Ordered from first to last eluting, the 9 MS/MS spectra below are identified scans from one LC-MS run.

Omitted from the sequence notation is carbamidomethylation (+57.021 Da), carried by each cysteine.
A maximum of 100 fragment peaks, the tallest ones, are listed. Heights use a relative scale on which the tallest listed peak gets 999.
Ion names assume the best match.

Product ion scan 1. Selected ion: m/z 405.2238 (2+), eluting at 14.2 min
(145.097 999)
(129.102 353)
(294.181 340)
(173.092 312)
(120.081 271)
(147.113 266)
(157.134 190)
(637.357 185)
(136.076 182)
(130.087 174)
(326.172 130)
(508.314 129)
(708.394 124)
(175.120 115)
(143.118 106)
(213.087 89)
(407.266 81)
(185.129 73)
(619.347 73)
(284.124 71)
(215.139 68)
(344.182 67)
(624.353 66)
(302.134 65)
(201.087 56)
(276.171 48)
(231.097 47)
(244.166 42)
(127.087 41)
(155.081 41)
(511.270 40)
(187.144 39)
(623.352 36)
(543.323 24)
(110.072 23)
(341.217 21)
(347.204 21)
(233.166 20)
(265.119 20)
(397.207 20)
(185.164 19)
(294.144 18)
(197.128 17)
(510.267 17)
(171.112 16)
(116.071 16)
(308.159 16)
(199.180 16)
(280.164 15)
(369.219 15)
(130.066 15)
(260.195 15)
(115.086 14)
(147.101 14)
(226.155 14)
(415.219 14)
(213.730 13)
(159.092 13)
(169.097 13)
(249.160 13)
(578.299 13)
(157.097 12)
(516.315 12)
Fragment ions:
147.113 y1 +K
294.181 y2 +F
407.266 y3 +L
508.314 y4 +T
637.357 y5 +E
708.394 y6 +A
173.092 b2 +TA
302.134 b3 +E
129.102 y1-H2O
130.087 y1-NH3
276.171 y2-H2O
619.347 y5-H2O
155.081 b2-H2O
284.124 b3-H2O
145.097 a2
187.144 int TL-CO
197.128 int TL-H2O
201.087 int AE
213.087 int ET-H2O
215.139 int TL
231.097 int ET
326.172 int ETL-H2O
344.182 int ETL
415.219 int AETL
120.081 imm(F)
Rank 1: TAETLFK (prob. 99%)
PTMs: none
Molecular formula: C37H60N8O12
Theoretical neutral mass: 808.4331 Da
Residues whose order the peaks leave open: none

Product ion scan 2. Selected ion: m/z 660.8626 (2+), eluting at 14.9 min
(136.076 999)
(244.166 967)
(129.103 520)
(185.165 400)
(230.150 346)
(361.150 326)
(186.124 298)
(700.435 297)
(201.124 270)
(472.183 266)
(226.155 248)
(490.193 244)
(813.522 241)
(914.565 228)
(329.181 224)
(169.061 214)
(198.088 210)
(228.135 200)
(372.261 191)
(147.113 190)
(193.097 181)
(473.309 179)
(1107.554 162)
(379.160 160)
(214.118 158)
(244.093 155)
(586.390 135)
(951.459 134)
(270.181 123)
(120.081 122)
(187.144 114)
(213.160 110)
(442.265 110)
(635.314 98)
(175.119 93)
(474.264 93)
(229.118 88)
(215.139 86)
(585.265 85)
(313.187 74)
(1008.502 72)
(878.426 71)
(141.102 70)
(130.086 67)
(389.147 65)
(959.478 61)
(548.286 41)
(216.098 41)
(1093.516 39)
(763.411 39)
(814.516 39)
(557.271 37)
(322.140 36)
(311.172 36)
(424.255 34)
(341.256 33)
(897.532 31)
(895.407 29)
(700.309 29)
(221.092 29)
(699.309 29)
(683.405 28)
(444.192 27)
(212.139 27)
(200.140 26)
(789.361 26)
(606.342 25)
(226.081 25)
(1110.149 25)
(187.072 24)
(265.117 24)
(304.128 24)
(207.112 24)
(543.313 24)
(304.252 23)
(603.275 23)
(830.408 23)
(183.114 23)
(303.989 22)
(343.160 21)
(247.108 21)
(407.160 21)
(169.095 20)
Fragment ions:
147.113 y1 +K
244.166 y2 +P
372.261 y3 +K
473.309 y4 +T
586.390 y5 +I
700.435 y6 +N
813.522 y7 +L
914.565 y8 +T
187.072 b2 +EG
244.093 b3 +G
407.160 b4 +Y
129.103 y1-H2O
130.086 y1-NH3
226.155 y2-H2O
683.405 y6-NH3
169.061 b2-H2O
226.081 b3-H2O
389.147 b4-H2O
490.193 b5-H2O
603.275 b6-H2O
830.408 b8-H2O
216.098 a3
379.160 a4
187.144 int TL-CO
193.097 int GY-CO
200.140 int LN-CO
212.139 int TK-H2O
215.139 int TL
221.092 int GY
228.135 int LN
230.150 int TK
247.108 int YT-H2O
265.117 int YT
304.128 int GYT-H2O
311.172 int TLN-H2O
322.140 int GYT
329.181 int TLN
442.265 int TLNI
136.076 imm(Y)
Rank 1: EGGYTLNITKPK (prob. 99%)
PTMs: none
Molecular formula: C59H97N15O19
Theoretical neutral mass: 1319.7085 Da
Residues whose order the peaks leave open: E1-G2

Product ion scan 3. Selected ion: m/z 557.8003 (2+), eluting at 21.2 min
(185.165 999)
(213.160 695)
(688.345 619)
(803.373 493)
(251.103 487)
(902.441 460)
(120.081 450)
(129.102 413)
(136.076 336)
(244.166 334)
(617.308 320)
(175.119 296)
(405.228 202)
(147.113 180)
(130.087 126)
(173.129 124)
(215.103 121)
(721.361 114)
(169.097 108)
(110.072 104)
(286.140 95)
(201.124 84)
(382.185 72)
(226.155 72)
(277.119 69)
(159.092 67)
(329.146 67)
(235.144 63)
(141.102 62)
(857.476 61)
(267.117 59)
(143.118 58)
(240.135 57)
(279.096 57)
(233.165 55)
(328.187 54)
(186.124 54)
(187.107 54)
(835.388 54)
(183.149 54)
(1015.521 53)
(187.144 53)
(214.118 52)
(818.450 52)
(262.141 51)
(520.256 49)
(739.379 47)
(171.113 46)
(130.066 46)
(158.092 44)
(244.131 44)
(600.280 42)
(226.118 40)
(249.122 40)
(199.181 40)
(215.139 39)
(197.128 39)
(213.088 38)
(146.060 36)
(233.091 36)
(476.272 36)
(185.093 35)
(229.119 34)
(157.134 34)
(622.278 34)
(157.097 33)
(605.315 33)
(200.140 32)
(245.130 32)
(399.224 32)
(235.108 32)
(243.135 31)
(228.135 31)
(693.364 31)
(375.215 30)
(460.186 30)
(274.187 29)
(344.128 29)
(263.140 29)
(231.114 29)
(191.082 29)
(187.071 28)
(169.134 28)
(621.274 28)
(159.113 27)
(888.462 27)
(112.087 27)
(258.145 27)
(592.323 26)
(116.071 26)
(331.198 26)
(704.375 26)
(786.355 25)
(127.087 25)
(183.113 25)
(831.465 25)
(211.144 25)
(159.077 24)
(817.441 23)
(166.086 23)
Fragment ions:
175.119 y1 +R
274.187 y2 +V
405.228 y3 +M
520.256 y4 +D
617.308 y5 +P
688.345 y6 +A
803.373 y7 +D
902.441 y8 +V
1015.521 y9 +L
213.160 b2 +VL
158.092 y1-NH3
600.280 y5-NH3
185.165 a2
141.102 int AP-CO
159.077 int DA-CO
169.097 int AP
185.093 int PD-CO
187.071 int DA
187.107 int VD-CO
213.088 int PD
215.103 int VD
231.114 int MV
286.140 int VDA
328.187 int LVD
344.128 int PDM
399.224 int LVDA
112.087 imm(R-NH3)
Rank 1: VLVDAPDMVR (prob. 99%)
PTMs: none
Molecular formula: C48H83N13O15S
Theoretical neutral mass: 1113.5852 Da
Residues whose order the peaks leave open: none

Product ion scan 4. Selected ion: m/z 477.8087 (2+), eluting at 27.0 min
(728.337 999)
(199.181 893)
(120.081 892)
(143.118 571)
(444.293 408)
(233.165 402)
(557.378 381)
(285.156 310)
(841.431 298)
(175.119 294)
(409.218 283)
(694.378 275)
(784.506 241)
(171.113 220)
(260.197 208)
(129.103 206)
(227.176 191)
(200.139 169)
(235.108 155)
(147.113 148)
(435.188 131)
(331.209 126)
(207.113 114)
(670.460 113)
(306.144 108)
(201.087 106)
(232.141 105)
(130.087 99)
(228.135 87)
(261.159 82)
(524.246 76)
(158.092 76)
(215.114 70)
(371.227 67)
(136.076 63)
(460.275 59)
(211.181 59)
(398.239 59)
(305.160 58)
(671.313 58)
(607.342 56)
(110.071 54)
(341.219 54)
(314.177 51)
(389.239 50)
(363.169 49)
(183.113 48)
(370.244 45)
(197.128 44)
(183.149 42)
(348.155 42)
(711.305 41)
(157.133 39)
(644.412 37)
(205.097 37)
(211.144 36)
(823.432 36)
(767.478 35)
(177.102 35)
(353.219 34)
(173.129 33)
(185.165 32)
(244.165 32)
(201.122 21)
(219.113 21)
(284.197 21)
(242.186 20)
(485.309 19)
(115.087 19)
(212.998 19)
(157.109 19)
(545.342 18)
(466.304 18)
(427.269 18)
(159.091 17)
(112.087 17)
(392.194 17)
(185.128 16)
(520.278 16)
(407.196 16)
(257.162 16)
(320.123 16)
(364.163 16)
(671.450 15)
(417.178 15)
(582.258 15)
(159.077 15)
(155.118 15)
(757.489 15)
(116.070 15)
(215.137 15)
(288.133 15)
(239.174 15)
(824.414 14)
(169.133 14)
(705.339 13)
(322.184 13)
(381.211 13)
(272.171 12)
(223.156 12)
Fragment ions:
175.119 y1 +R
232.141 y2 +G
331.209 y3 +V
444.293 y4 +L
557.378 y5 +I
670.460 y6 +L
784.506 y7 +N
171.113 b2 +GL
285.156 b3 +N
398.239 b4 +L
157.109 y1-H2O
158.092 y1-NH3
215.114 y2-NH3
427.269 y4-NH3
767.478 y7-NH3
381.211 b4-NH3
143.118 a2
257.162 a3
370.244 a4
341.219 int LNL
112.087 imm(R-NH3)
Rank 1: GLNLILVGR (prob. 99%)
PTMs: none
Molecular formula: C43H79N13O11
Theoretical neutral mass: 953.6022 Da
Residues whose order the peaks leave open: G1-L2

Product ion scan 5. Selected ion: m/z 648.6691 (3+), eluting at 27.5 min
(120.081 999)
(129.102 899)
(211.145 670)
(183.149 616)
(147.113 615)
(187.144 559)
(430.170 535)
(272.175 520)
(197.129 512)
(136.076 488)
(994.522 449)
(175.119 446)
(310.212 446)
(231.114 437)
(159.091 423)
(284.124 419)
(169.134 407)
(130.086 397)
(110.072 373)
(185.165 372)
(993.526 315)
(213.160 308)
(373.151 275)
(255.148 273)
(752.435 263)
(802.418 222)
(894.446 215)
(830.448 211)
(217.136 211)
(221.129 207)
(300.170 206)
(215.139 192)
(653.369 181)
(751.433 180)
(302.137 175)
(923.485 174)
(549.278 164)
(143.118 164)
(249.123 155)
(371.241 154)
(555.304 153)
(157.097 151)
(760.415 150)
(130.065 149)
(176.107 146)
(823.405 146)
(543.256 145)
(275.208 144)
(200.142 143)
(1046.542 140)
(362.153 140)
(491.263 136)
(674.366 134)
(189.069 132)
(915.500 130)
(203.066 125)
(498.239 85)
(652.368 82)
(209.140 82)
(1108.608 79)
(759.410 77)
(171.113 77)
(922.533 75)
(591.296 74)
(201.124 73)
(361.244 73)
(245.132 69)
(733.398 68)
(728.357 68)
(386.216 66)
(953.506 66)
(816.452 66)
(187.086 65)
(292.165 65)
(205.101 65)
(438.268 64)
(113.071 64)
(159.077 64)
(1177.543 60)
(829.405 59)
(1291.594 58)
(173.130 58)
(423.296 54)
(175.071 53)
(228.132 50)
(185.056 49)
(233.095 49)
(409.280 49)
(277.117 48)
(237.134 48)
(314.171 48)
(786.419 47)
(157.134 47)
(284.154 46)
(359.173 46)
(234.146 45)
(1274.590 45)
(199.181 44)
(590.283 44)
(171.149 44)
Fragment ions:
147.113 y1 +K
361.244 y3 +TL
591.296 y5 +DD
728.357 y6 +H
829.405 y7 +T
1177.543 y10 +SFN
1291.594 y11 +N
197.129 b2 +VP
310.212 b3 +L
409.280 b4 +V
129.102 y1-H2O
130.086 y1-NH3
169.134 a2
359.173 int LMN
423.296 int PLVL
110.072 imm(H)
120.081 imm(F)
Rank 1: VPLVLMNSFNTHDDTLK (prob. 99%)
PTMs: none
Molecular formula: C86H138N22O27S
Theoretical neutral mass: 1942.9822 Da
Residues whose order the peaks leave open: V1-P2, L5-M6, S8-N10, T15-L16

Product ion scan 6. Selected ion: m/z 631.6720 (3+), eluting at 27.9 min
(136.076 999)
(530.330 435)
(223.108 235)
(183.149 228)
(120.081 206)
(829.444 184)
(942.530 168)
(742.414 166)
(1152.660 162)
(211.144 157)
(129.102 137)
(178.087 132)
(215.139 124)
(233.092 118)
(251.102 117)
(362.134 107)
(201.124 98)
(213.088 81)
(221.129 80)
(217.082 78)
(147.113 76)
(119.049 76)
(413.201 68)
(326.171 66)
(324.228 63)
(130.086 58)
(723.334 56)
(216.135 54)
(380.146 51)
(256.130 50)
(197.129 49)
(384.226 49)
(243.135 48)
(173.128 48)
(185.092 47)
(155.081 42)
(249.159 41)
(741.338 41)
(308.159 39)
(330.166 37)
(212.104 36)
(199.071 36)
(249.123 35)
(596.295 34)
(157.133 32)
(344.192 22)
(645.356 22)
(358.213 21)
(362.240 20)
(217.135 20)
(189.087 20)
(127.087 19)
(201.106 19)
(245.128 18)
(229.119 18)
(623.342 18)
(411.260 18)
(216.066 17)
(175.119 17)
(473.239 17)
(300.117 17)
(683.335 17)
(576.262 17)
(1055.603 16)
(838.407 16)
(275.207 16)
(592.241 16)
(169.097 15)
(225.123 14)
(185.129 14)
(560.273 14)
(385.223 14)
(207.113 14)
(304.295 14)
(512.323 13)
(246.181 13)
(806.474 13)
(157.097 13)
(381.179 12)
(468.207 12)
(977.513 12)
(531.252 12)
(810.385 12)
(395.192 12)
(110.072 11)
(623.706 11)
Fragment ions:
147.113 y1 +K
275.207 y2 +K
362.240 y3 +S
530.330 y5 +PA
645.356 y6 +D
742.414 y7 +P
829.444 y8 +S
942.530 y9 +L
1055.603 y10 +I
1152.660 y11 +P
251.102 b2 +YS
380.146 b3 +E
741.338 b6 +ITF
838.407 b7 +P
129.102 y1-H2O
130.086 y1-NH3
512.323 y5-H2O
233.092 b2-H2O
362.134 b3-H2O
576.262 b5-H2O
723.334 b6-H2O
223.108 a2
157.097 int SP-CO
169.097 int PA
173.128 int LS-CO
183.149 int PI-CO
185.092 int SP
189.087 int SE-CO
197.129 int IT-H2O
199.071 int SE-H2O
201.124 int LS
211.144 int PI
213.088 int PD
215.139 int IT
216.135 int SK
217.082 int SE
217.135 int FP-CO
221.129 int TF-CO
225.123 int EI-H2O
243.135 int EI
245.128 int FP
249.123 int TF
256.130 int PAS
300.117 int SPD
324.228 int PIL
330.166 int SEI
358.213 int FPI
381.179 int PDPA
384.226 int PASK
411.260 int PILS
413.201 int LSPD
468.207 int PDPAS
623.342 int PILSPD
120.081 imm(F)
136.076 imm(Y)
Rank 1: YSEITFPILSPDPASKK (prob. 99%)
PTMs: none
Molecular formula: C88H137N19O27
Theoretical neutral mass: 1891.9931 Da
From protein: Cytochrome f (petA, A0A0G2QXK5)
Residues whose order the peaks leave open: Y1-S2, I4-F6, P13-A14

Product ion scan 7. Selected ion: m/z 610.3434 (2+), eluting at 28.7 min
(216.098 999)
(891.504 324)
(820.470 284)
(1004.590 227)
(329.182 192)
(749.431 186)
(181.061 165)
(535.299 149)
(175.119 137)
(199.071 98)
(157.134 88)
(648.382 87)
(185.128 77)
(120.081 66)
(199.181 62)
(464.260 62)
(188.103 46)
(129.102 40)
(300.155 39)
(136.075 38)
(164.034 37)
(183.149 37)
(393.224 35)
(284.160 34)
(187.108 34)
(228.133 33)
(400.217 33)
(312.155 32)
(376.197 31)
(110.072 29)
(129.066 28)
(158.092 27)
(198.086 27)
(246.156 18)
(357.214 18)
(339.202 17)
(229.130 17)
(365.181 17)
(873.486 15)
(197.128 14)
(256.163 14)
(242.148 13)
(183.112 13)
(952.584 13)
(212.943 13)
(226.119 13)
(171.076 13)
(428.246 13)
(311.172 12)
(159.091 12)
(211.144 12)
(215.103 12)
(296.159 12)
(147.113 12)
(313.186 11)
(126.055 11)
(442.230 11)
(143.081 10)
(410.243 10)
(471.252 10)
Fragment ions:
175.119 y1 +R
246.156 y2 +A
393.224 y3 +F
464.260 y4 +A
535.299 y5 +A
648.382 y6 +I
749.431 y7 +T
820.470 y8 +A
891.504 y9 +A
1004.590 y10 +L
216.098 b2 +SQ
329.182 b3 +L
400.217 b4 +A
471.252 b5 +A
158.092 y1-NH3
229.130 y2-NH3
376.197 y3-NH3
873.486 y9-H2O
198.086 b2-H2O
199.071 b2-NH3
311.172 b3-H2O
312.155 b3-NH3
188.103 a2
143.081 int AA
157.134 int LA-CO
185.128 int LA
242.148 int QL
256.163 int LAA
313.186 int QLA
357.214 int LAAT
120.081 imm(F)
Rank 1: SQLAATIAAFAR (prob. 99%)
PTMs: none
Molecular formula: C54H90N16O16
Theoretical neutral mass: 1218.6721 Da
Residues whose order the peaks leave open: S1-Q2

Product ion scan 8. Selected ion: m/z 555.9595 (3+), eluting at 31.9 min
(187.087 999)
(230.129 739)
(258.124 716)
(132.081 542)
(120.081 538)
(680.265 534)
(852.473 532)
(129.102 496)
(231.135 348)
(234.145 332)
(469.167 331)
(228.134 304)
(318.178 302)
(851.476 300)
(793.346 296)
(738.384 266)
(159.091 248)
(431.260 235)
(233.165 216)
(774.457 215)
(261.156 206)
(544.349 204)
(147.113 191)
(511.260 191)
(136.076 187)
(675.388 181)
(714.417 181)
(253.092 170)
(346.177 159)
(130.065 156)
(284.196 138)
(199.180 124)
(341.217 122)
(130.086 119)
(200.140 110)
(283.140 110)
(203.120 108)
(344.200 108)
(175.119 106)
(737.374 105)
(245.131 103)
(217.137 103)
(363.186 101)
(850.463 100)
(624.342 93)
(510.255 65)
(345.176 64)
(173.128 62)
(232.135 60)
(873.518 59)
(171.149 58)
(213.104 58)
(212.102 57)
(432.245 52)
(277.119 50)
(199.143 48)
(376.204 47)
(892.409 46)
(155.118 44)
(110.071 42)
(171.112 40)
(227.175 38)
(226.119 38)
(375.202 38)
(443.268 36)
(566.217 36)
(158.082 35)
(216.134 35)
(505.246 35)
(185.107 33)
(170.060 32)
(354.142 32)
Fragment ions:
147.113 y1 +K
261.156 y2 +N
318.178 y3 +G
431.260 y4 +I
216.134 y4(2+)
544.349 y5 +L
675.388 y6 +M
774.457 y7 +V
873.518 y8 +V
253.092 b2 +DH
354.142 b3 +T
469.167 b4 +D
566.217 b5 +P
680.265 b6 +N
793.346 b7 +I
892.409 b8 +V
129.102 y1-H2O
130.086 y1-NH3
284.196 int LIG
344.200 int VML
443.268 int IVVM
110.071 imm(H)
Rank 1: DHTDPNIVVMLIGNK (prob. 99%)
PTMs: none
Molecular formula: C72H120N20O23S
Theoretical neutral mass: 1664.8556 Da
Residues whose order the peaks leave open: D1-H2

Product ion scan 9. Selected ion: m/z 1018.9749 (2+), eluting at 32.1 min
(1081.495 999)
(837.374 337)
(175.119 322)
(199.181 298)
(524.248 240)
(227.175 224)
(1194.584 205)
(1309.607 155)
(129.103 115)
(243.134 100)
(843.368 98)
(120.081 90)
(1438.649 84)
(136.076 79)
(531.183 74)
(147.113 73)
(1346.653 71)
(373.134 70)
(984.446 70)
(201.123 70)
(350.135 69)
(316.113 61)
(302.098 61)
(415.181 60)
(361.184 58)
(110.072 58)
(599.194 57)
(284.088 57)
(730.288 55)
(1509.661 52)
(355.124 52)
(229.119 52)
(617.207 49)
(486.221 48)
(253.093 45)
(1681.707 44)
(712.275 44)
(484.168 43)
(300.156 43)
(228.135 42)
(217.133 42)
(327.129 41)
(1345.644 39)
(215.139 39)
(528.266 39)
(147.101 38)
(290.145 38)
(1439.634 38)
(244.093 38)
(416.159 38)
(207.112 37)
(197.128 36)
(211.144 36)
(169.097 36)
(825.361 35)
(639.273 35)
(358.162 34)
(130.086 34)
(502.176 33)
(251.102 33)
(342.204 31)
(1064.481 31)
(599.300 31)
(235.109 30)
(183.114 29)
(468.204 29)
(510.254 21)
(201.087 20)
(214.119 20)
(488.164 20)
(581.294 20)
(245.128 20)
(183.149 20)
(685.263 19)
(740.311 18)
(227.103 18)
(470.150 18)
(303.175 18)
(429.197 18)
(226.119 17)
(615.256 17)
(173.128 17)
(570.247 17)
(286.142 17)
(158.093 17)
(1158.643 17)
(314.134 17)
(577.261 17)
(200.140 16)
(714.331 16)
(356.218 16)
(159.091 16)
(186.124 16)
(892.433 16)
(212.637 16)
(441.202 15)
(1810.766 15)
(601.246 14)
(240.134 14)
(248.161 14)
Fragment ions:
175.119 y1 +R
290.145 y2 +D
361.184 y3 +A
524.248 y4 +Y
639.273 y5 +D
740.311 y6 +T
837.374 y7 +P
984.446 y8 +F
1081.495 y9 +P
1194.584 y10 +L
1309.607 y11 +D
1438.649 y12 +E
1509.661 y13 +A
1681.707 y15 +GD
1810.766 y16 +E
227.175 b2 +II
356.218 b3 +E
528.266 b5 +GD
599.300 b6 +A
843.368 b8 +ED
158.093 y1-NH3
1064.481 y9-NH3
510.254 b5-H2O
581.294 b6-H2O
825.361 b8-H2O
199.181 a2
183.149 int LP-CO
201.087 int AE
201.123 int DL-CO
207.112 int YA-CO
211.144 int LP
215.139 int IE-CO
217.133 int PF-CO
229.119 int DL
235.109 int YA
243.134 int IE
244.093 int GDA
245.128 int PF
284.088 int EGD-H2O
300.156 int IEG
302.098 int EGD
314.134 int PTD
316.113 int DAE
350.135 int DYA
358.162 int EDL
373.134 int EGDA
415.181 int IEGD
429.197 int AEDL
120.081 imm(F)
136.076 imm(Y)
Rank 1: IIEGDAEDLPFPTDYADR (prob. 99%)
PTMs: none
Molecular formula: C90H133N21O33
Theoretical neutral mass: 2035.9375 Da
Residues whose order the peaks leave open: G4-D5

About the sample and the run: The protein sample was treated with trypsin for digestion. For these measurements the instrument was Q Exactive.